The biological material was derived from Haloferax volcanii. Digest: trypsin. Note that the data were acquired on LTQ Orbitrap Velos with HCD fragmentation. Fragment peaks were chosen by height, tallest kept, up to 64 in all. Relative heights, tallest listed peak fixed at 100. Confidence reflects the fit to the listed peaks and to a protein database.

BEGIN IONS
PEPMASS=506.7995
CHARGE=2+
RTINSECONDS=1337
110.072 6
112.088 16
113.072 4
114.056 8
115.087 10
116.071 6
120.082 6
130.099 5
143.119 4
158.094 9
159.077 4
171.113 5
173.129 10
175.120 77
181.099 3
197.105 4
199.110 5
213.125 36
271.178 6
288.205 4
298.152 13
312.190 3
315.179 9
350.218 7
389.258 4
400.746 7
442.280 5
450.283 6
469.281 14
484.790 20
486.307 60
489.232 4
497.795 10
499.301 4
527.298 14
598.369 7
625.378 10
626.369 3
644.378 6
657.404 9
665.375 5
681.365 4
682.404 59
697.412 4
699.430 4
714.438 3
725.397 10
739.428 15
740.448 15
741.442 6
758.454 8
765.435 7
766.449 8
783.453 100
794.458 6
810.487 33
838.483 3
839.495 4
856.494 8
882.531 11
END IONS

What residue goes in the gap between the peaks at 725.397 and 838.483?
Spacing 113.086 -> leucine or isoleucine (L/I), residue mass 113.084.

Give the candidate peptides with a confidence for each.
  (+42.01)-AVTGRPTLR (confidence 99%)

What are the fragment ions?
112.09	R-NH3 immonium
114.06	b1
158.09	y1-NH3
159.08	int(TG)
171.11	int(PT-CO)
175.12	y1
181.10	int(PT-H2O)
199.11	int(PT)
213.13	b2
271.18	y2-NH3
288.21	y2
315.18	int(TGR)
350.22	y6^2+
389.26	y3
400.75	y7^2+
450.28	y8^2+
469.28	y4-NH3
486.31	y4
497.80	parent-H2O^2+
499.30	a5
527.30	b5
625.38	y5-NH3
682.40	y6-NH3
699.43	y6
725.40	b7
783.45	y7-NH3
810.49	a8
838.48	b8
882.53	y8-NH3

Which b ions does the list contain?
b1, b2, b5, b7 and b8.

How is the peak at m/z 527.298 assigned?
That's b5 at m/z 527.298, in other words the first 5 residues (AVTGR), charge 1+.

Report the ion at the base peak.
Peak m/z 783.453 -> y7-NH3: the last 7 residues (TGRPTLR), charge 1+ after loss of ammonia.

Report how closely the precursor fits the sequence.
That is an error of +1.9 ppm, since the calculated m/z is 506.7985.